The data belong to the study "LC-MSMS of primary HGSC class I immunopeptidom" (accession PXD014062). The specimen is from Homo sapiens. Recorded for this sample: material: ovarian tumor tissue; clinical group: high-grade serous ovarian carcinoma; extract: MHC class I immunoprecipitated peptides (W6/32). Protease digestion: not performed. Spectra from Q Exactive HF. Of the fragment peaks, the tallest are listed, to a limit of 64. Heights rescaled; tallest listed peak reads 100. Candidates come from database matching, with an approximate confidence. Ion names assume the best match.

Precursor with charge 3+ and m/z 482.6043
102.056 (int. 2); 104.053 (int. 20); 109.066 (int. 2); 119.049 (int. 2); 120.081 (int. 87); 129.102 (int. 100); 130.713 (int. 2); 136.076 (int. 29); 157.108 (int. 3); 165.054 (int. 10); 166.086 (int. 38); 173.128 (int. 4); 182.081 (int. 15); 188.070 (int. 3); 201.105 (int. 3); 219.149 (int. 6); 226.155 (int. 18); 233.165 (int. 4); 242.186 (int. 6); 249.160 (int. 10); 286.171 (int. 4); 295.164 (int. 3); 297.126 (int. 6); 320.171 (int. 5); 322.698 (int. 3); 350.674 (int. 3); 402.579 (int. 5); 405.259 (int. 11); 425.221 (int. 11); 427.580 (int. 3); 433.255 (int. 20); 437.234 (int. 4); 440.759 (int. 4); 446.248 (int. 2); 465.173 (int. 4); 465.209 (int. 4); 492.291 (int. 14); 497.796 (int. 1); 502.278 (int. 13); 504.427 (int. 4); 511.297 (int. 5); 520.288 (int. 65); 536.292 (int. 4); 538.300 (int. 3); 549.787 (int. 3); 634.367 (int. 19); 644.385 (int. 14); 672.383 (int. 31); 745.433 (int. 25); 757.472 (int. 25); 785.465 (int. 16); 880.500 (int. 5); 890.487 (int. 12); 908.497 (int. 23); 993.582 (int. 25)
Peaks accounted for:
104.05 → imm. M
120.08 → imm. F
136.08 → imm. Y
166.09 → y1+
226.16 → int PK
242.19 → int IK
297.13 → y2+
320.17 → b2+
405.26 → a3+
425.22 → y3+
433.26 → b3+
492.29 → a4+
502.28 → b4-H2O+
511.30 → b8++
520.29 → b4+
536.29 → int YIKM
538.30 → y4+
745.43 → b6+
880.50 → a7+
890.49 → b7-H2O+
908.50 → b7+
Hits:
1) RYLSPKYIKMF | 0.99
Mods: none
Elemental formula: C70H108N16O15S
Calculated mass: 1444.7901 Da
Precursor error: +0.7 ppm
Backbone bonds with an ion: 8 of 10
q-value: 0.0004
From protein: Eukaryotic initiation factor 4A-I (EIF4A1, P60842)
Position in protein: 169-179
Organism: Homo sapiens
Neutral mass: 1444.791 Da
Order not fixed by the main ion series: R1-Y2, P5-K6